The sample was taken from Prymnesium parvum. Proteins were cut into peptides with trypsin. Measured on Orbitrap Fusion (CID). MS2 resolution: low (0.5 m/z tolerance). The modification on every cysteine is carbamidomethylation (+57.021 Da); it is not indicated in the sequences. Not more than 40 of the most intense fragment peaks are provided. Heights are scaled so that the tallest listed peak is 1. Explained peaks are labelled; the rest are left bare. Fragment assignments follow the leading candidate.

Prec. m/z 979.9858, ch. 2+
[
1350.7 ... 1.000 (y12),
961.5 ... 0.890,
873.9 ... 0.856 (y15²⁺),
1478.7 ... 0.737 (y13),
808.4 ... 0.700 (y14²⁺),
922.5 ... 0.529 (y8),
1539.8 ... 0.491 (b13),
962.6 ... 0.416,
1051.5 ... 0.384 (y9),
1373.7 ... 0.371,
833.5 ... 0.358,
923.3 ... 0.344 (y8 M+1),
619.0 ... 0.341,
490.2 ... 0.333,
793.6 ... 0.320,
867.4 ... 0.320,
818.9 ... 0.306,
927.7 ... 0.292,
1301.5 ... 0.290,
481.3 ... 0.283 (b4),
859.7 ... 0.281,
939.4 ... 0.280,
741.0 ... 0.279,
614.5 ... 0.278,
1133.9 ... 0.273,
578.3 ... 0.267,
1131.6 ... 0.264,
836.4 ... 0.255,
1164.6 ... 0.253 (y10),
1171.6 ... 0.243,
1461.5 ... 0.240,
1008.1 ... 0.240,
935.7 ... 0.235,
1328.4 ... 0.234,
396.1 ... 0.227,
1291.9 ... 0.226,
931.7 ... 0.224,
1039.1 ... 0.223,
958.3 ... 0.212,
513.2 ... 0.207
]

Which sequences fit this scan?
IVMHQGELEQNFLSASR [99%]

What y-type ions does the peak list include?
y8, y9, y10, y12, y13, y14 and y15.

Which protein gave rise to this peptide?
Pyruvate carboxylase (AB1Y20_000691, A0AB34K658), residues 215 to 231.